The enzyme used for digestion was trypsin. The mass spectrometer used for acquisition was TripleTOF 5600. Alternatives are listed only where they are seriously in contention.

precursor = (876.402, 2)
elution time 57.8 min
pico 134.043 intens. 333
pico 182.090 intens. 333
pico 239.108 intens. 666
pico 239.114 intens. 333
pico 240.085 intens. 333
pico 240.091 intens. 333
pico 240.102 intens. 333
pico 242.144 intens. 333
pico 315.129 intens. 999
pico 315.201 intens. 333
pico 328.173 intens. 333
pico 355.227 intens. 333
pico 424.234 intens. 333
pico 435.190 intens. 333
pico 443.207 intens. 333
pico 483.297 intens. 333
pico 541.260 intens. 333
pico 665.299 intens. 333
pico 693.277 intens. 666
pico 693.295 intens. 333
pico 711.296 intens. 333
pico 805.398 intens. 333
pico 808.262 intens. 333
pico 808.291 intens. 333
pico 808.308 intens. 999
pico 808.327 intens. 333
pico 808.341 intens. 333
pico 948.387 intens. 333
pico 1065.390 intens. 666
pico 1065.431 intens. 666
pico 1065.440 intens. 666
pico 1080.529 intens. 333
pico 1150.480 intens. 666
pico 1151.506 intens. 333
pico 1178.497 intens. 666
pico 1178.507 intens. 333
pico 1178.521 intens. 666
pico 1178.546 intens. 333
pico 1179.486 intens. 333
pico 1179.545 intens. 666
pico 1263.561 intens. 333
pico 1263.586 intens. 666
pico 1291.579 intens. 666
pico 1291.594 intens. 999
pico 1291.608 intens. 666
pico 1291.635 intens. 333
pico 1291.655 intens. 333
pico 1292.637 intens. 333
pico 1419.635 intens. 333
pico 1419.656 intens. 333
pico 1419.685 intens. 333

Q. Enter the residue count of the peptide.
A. Number of residues: 14.

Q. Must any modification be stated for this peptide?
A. No, none.

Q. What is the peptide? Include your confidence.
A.
- RYDEEDEQLLQQAD (99%)

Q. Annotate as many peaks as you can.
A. 134.043 is y1; 315.129 is y3-H2O; 435.190 is b3; 693.277 is b5; 808.308 is b6; 1065.431 is b8; 1178.497 is b9; 1263.586 is a10; 1291.579 is b10; 1419.635 is b11

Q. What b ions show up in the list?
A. b3, b5, b6, b8, b9, b10 and b11.

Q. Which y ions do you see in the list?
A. y1.

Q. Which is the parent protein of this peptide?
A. Eukaryotic translation initiation factor 3 subunit B (CHLRE_03g190100v5, A8IRV6), residues 639 to 652.

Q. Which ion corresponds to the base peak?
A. The ion at m/z 315.129 is y3-H2O, corresponding to the last 3 residues (QAD), charge 1+ after loss of water.